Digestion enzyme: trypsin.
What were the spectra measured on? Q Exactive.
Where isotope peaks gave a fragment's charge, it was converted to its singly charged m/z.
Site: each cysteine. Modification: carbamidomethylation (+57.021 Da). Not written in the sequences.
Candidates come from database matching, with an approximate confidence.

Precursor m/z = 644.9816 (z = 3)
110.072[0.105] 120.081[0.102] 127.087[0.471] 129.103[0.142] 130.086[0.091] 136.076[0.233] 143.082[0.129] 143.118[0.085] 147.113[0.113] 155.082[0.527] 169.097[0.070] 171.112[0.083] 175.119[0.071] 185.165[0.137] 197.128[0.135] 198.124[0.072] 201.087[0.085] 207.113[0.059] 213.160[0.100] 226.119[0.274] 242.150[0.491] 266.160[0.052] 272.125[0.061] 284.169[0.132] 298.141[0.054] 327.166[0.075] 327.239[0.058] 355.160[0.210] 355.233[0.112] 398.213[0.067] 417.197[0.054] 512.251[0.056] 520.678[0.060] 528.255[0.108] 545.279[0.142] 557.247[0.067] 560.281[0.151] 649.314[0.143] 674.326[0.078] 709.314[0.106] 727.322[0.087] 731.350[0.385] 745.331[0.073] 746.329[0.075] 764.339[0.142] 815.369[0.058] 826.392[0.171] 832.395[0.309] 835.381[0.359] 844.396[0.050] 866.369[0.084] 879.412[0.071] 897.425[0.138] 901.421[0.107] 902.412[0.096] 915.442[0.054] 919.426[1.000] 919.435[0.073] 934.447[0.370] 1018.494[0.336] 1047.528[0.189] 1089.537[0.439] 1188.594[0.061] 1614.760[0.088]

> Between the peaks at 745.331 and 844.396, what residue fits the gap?
The gap comes to 99.065. The residue that fits is valine (V), residue mass 99.068.

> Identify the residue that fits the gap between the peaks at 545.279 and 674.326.
Gap of 129.047 observed, consistent with residue mass 129.043 for glutamate (E).

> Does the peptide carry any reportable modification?
No, nothing to report.

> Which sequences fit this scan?
GPAETTSTVAVSTGEFNHK
Confidence: firm

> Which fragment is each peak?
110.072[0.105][immonium H] 120.081[0.102][immonium F] 127.087[0.471][a2] 129.103[0.142][y1-H2O] 130.086[0.091][y1-NH3] 136.076[0.233][n/a] 143.082[0.129][n/a] 143.118[0.085][internal VA-CO] 147.113[0.113][y1] 155.082[0.527][b2] 169.097[0.070][internal PA] 171.112[0.083][internal VA] 175.119[0.071][n/a] 185.165[0.137][n/a] 197.128[0.135][n/a] 198.124[0.072][a3] 201.087[0.085][internal AE] 207.113[0.059][n/a] 213.160[0.100][n/a] 226.119[0.274][b3] 242.150[0.491][n/a] 266.160[0.052][y2-H2O] 272.125[0.061][n/a] 284.169[0.132][y2] 298.141[0.054][internal PAE] 327.166[0.075][a4] 327.239[0.058][n/a] 355.160[0.210][b4] 355.233[0.112][n/a] 398.213[0.067][y3] 417.197[0.054][n/a] 512.251[0.056][n/a] 520.678[0.060][n/a] 528.255[0.108][y4-NH3] 545.279[0.142][y4] 557.247[0.067][b6] 560.281[0.151][n/a] 649.314[0.143][n/a] 674.326[0.078][y5] 709.314[0.106][n/a] 727.322[0.087][b8-H2O] 731.350[0.385][y6] 745.331[0.073][b8] 746.329[0.075][n/a] 764.339[0.142][n/a] 815.369[0.058][y7-NH3] 826.392[0.171][b9-H2O] 832.395[0.309][y7] 835.381[0.359][n/a] 844.396[0.050][b9] 866.369[0.084][n/a] 879.412[0.071][n/a] 897.425[0.138][b10-H2O] 901.421[0.107][y8-H2O] 902.412[0.096][y8-NH3] 915.442[0.054][b10] 919.426[1.000][y8] 919.435[0.073][n/a] 934.447[0.370][n/a] 1018.494[0.336][y9] 1047.528[0.189][n/a] 1089.537[0.439][y10] 1188.594[0.061][y11] 1614.760[0.088][n/a]